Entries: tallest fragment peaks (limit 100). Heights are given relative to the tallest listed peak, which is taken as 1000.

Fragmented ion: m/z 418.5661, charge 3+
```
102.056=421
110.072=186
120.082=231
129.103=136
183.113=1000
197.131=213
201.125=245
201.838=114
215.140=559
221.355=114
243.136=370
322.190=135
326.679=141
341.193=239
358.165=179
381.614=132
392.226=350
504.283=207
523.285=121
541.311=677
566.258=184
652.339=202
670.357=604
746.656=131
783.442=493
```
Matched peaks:
341.19: y3
541.31: y5
670.36: y6
783.44: y7
392.23: y7^2
358.17: b3
129.10: y1-H2O
652.34: y6-H2O
326.68: y6-H2O^2
504.28: y9-H2O^2
102.06: a1
201.13: a2
215.14: EI-CO internal
243.14: EI internal
110.07: Imm-H
Proposed peptides:
1. EVEILESLGHK	0.99
Formula: C55H92N14O19; Monoisotopic mass: 1252.6663 Da; Precursor error: +8.1 ppm; Intensity explained: 68%; Backbone bonds with an ion: 5 of 10; Protein match: [FeFe] hydrogenase H-cluster radical SAM maturase HydG (C3Y92_05405, A0A4P6HZ97); Residues: 125-135; Stretches of unproven order: E1-E3, S7-L8, G9-K11

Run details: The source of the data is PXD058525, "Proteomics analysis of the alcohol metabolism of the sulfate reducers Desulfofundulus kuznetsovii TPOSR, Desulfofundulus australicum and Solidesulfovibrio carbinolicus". Experimental condition: material: cells; genotype: wild type; treatment: electron donor: ethanol; dose: 20 mM; medium: sulfate basal medium with cobalt and vitamin B12; time: mid-exponential phase. The proteins underwent trypsin digestion. For these measurements the instrument was Orbitrap Exploris 480 and fragmentation was done by HCD.